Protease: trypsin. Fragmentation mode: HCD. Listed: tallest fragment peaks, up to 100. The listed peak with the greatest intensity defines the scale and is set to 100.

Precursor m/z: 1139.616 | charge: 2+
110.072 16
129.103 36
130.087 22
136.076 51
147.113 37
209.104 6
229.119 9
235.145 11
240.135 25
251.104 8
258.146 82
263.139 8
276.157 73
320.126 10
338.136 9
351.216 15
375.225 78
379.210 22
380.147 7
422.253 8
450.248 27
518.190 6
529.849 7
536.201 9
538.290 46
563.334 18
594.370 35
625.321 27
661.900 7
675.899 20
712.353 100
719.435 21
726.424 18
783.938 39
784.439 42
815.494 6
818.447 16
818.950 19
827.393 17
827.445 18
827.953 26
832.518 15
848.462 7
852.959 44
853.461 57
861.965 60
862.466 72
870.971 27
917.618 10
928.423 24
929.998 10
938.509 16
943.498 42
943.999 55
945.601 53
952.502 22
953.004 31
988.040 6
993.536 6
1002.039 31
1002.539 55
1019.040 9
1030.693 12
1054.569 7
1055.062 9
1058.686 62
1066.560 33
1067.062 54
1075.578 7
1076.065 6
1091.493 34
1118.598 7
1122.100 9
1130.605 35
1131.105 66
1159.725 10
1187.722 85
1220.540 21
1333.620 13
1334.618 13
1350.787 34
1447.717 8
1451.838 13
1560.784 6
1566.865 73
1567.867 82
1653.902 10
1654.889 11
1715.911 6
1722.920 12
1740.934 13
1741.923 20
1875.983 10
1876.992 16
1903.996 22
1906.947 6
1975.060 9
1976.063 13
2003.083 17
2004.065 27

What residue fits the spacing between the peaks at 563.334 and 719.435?
The gap equals 156.101 and corresponds to arginine (R), which has a residue mass of 156.101.

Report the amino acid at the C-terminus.
Lysine [K].

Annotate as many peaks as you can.
H immonium	110.072
y(1)-18	129.103
y(1)-17	130.087
Y immonium	136.076
y(1)	147.113
int. AH	209.104
int. VE	229.119
int. YV-28	235.145
int. SY	251.104
y(2)-18	258.146
int. YV	263.139
y(2)	276.157
int. SSY-18	320.126
int. SSY	338.136
a(4)	351.216
y(3)	375.225
b(4)	379.210
int. YTD	380.147
a(5)	422.253
b(5)	450.248
b(10)^2	529.849
y(4)	538.290
b(6)	563.334
b(11)^2	594.370
y(5)	625.321
b(12)^2	675.899
y(6)	712.353
b(7)	719.435
b(13)^2	726.424
b(14)^2	783.938
b(14)^2 13C	784.439
b(8)-17	815.494
b(15)-18^2	818.447
b(15)-18^2 13C	818.950
b(8)	832.518
b(16)-18^2	861.965
b(16)-18^2 13C	862.466
b(16)^2	870.971
y(8)	928.423
b(17)-18^2	943.498
b(17)-18^2 13C	943.999
b(9)	945.601
b(17)^2	952.502
b(17)^2 13C	953.004
b(18)^2	1002.039
b(18)^2 13C	1002.539
y(17)^2	1019.040
a(10)	1030.693
b(10)	1058.686
b(19)^2	1066.560
b(19)^2 13C	1067.062
y(9)	1091.493
p-18^2	1130.605
p-17^2	1131.105
b(11)	1187.722
y(10)	1220.540
y(11)	1333.620
y(11) 13C	1334.618
b(12)	1350.787
b(13)	1451.838
b(14)	1566.865
b(14) 13C	1567.867
b(15)	1653.902
b(16)-18	1722.920
b(16)	1740.934
b(16) 13C	1741.923
b(17)	1903.996
a(18)	1975.060
a(18) 13C	1976.063
b(18)	2003.083

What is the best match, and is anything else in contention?
- GLAHAIRLLLEYTDSSYVEK (confidence 99%)

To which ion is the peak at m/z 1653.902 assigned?
For m/z 1653.902, the assignment is b(15): the first 15 residues (GLAHAIRLLLEYTDS), charge 1+.